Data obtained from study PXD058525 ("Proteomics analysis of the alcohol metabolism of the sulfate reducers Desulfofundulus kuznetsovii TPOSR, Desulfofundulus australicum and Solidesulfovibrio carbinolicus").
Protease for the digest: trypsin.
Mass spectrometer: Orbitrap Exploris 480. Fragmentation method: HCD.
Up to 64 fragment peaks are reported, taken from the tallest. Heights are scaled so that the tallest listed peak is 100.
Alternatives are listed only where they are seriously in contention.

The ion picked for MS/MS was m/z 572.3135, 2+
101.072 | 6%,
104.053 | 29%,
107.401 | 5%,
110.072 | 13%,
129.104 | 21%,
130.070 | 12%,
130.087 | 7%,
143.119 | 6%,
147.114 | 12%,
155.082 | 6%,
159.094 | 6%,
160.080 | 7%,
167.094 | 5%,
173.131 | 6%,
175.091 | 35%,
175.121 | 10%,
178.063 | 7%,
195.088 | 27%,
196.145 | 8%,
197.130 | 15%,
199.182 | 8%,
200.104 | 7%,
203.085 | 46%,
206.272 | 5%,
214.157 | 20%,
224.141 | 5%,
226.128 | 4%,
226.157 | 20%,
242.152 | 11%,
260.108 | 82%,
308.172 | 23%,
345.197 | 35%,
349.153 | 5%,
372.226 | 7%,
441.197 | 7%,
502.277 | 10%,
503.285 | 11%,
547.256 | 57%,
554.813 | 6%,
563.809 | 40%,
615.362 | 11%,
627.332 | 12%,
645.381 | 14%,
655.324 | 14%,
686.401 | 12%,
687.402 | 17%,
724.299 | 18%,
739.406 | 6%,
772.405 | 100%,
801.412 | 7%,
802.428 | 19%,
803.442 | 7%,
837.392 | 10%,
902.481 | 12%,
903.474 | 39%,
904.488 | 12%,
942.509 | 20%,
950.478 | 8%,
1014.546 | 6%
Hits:
- QLTDALNNVR: 90%
Mass error: +7.0 ppm
Share of listed intensity explained: 11%
Backbone bonds with an ion: 5 of 9
Neutral mass: 1142.612 Da
Identified fragments: y1 = 175.121, y4 = 502.277, y5 = 615.362, y6 = 686.401, y8 = 902.481, b2 = 242.152, b2-H2O = 224.141, b4-NH3 = 441.197, a1 = 101.072, a2 = 214.157